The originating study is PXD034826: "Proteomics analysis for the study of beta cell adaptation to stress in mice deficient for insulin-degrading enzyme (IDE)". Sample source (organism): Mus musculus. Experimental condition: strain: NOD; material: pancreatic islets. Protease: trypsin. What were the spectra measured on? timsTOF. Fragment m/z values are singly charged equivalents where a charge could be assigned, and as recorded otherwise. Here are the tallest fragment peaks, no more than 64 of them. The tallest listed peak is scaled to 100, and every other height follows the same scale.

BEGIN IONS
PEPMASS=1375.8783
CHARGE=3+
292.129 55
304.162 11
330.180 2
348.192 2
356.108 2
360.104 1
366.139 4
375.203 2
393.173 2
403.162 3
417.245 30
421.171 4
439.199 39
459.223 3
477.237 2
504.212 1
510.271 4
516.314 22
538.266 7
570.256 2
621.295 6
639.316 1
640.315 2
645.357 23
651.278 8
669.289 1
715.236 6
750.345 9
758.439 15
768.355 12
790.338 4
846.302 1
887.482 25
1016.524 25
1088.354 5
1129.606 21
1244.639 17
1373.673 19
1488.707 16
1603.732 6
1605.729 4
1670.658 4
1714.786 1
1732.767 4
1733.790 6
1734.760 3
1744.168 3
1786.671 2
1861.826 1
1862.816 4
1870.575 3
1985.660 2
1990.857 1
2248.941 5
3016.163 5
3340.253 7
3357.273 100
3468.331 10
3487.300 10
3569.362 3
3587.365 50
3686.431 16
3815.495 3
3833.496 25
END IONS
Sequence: YQFVTEPEDEEDEEDEEEEEDDEDLEELEVLER plus a sodium ion in place of a proton (+21.982 Da), site not determined
Match probability: 0.90
Other possibilities: nothing close
Protein match: Reticulon-4 (Rtn4, Q99P72) | Taxon: Mus musculus
Explained peaks: 292.129 -> b2 | 439.199 -> b3 | 417.245 -> y3 | 887.482 -> y7 | 1016.524 -> y8 | 645.357 -> y5 | 516.314 -> y4 | 1129.606 -> y9 | 1373.673 -> y11 | 1244.639 -> y10 | 1488.707 -> y12 | 758.439 -> y6 | 768.355 -> b6 | 304.162 -> y2 | 3487.300 -> y28 | 750.345 -> b6-H2O | 538.266 -> b4 | 3340.253 -> y27-H2O | 1603.732 -> y13 | 715.236 -> int(PEDEED) | 2248.941 -> y18 | 510.271 -> a4 | 1732.767 -> y14 | 1744.168 -> y28 2+ | 348.192 -> int(FVT) | 375.203 -> int(QFV) | 477.237 -> int(FVTE) | 330.180 -> int(FVT-H2O) | 639.316 -> b5 | 360.104 -> int(EDD) | 1861.826 -> y15 | 1990.857 -> y16